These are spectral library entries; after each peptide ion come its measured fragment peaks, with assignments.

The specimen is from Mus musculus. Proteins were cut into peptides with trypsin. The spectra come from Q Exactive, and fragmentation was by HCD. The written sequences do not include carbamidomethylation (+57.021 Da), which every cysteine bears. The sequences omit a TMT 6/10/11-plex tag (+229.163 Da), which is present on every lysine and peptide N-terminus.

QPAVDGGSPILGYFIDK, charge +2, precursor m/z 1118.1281
[120.081,2.5] immonium F; [136.076,2.9] immonium Y; [141.102,4.6] PA-CO internal; [169.097,9.7] PA internal; [173.150,9.2]; [175.156,7.0]; [176.160,11.1]; [183.149,6.9] PI-CO internal
[186.153,6.3]; [188.160,9.6]; [211.144,3.5] PI internal; [229.166,2.4]; [229.186,1.7]; [230.170,100.0] intact tag; [247.197,18.6]; [248.181,2.9]
[268.165,2.9] PAV internal; [284.124,1.3]; [313.244,1.3]; [324.228,1.8] PIL internal; [330.234,49.7] a1; [331.255,1.9]; [334.176,1.3] LGY internal; [357.226,1.8]
[358.229,77.1] b1; [359.250,1.4] y1-NH3; [368.160,1.6] GYF internal; [375.273,1.7]; [376.276,68.3] y1; [383.193,7.3] PAVD internal; [398.168,1.3]; [415.251,7.4]
[455.282,5.2] b2; [467.189,1.6]; [491.303,13.8] y2; [498.324,5.7] a3; [500.340,6.0]; [526.319,16.8] b3; [528.335,12.6]; [566.257,2.2]
[584.268,2.1]; [597.393,5.0] a4; [604.387,8.6] y3; [613.423,1.6]; [625.388,8.4] b4; [641.419,6.0]; [653.382,3.5]; [723.388,1.5] b5-NH3
[740.414,15.5] b5; [751.455,9.2] y4; [797.437,1.8] b6; [854.458,3.4] b7; [913.496,2.5] a8; [914.516,4.3] y5; [923.478,3.0] b8-H2O; [941.490,7.0] b8
[952.494,7.3]; [971.540,11.1] y6; [1084.625,5.0] y7; [1151.626,1.8] b10; [1294.761,5.7] y9; [1495.836,2.7] y12; [1496.842,2.7] y12 M+1; [1879.018,1.4]
Estimated confidence: 99%